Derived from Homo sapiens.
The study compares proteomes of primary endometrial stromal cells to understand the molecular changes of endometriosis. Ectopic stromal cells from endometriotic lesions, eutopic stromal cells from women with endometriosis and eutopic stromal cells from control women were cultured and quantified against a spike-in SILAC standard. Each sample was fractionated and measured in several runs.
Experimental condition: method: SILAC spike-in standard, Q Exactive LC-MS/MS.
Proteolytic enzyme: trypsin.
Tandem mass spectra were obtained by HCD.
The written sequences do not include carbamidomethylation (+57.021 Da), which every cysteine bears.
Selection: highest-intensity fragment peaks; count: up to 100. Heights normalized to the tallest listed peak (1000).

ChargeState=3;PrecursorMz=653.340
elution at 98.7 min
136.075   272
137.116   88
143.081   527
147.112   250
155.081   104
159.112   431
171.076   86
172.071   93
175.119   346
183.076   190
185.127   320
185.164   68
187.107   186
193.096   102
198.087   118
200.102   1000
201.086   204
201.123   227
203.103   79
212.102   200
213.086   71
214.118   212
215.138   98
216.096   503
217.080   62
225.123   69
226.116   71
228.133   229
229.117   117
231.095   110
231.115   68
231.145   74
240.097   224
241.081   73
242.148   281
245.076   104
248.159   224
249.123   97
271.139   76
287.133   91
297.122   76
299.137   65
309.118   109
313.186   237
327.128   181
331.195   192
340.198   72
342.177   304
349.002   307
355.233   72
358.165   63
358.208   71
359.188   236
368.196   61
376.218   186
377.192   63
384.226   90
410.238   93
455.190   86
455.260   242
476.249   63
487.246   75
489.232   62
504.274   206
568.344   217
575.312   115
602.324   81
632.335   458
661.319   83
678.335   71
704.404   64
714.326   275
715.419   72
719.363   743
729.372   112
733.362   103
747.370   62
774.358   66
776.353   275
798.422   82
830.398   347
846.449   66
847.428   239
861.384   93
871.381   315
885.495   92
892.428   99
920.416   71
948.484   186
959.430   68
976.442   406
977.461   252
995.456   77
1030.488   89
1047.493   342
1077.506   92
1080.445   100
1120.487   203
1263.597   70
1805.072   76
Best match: AAAQLLQSQAQQSGAQQTK picked at isotope +1 (0.40); alternatively AAAQLLQSQAQ[Deamidated]QSGAQQTK (0.40)
A deamidated peptide is hard to tell from a heavier isotope of the unmodified one.
Ions assigned under the best match:
ion	m/z
y1	147.112
y2	248.159
y3	376.218
y4	504.274
y5	575.312
y6	632.335
y7	719.363
y8	847.428
b2	143.081
b3	214.118
b4	342.177
b5	455.260
b6	568.344
y3-H2O	358.208
y3-NH3	359.188
y4-NH3	487.246
y8-NH3	830.398
internal SGA-H2O	198.087
internal SGA	216.096
internal AAQ	271.139
internal SQA	287.133
internal AQL	313.186
internal QLL	355.233
internal AAQL	384.226